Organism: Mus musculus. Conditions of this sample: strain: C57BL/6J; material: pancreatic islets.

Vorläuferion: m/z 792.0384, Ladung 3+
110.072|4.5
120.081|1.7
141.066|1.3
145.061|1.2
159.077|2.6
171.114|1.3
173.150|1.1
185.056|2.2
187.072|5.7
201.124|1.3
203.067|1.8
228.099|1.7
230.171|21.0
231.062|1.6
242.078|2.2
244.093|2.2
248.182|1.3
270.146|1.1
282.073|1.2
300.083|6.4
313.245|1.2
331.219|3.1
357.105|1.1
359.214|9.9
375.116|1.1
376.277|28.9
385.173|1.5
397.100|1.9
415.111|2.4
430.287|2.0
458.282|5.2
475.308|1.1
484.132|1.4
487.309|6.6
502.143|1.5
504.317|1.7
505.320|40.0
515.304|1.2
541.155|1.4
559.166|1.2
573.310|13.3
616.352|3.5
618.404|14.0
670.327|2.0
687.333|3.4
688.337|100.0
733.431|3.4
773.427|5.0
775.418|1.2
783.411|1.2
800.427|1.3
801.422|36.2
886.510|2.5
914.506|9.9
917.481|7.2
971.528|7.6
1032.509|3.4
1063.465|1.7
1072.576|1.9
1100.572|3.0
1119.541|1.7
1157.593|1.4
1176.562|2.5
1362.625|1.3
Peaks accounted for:
ion	m/z
b4	688.337
y2	505.320
b5	801.422
y1	376.277
whole tag	230.171
y3	618.404
b3	573.310
b1	359.214
b6	914.506
b7	971.528
y6-H3PO4	917.481
y2-H2O	487.309
int(GE)	187.072
b2	458.282
a5	773.427
y4	733.431
y7-H3PO4	1032.509
a1	331.219
b8	1100.572
int(GE-CO)	159.077
a6	886.510
y9-H3PO4	1176.562
int(GEG)	244.093
int(SD-H2O)	185.056
a2	430.287
b4-H2O	670.327
a8	1072.576
int(SD)	203.067
y8-H3PO4	1119.541
int(DD)	231.062
b9	1157.593
int(LG)	171.114
y11-H3PO4	1362.625
b5-H2O	783.411
int(GS)	145.061
int(GSDD)	375.116
Potential peptides:
  (+229.16)-EVDDILGEGSDDS(+79.97)DIEK(+229.16): 90%
  (+229.16)-EVDDILGEGS(+79.97)DDSDIEK(+229.16): 10%
Modified residues: a TMT 6/10/11-plex tag on the N-terminus, phosphorylation on S13 and a TMT 6/10/11-plex tag on K17
Molecular formula: C90[13C]8H159N20[15N]2O43P
Precursor error: +2.3 ppm
Matched intensity: 87%
Protein: RNA polymerase II subunit A C-terminal domain phosphatase (Ctdp1, Q7TSG2)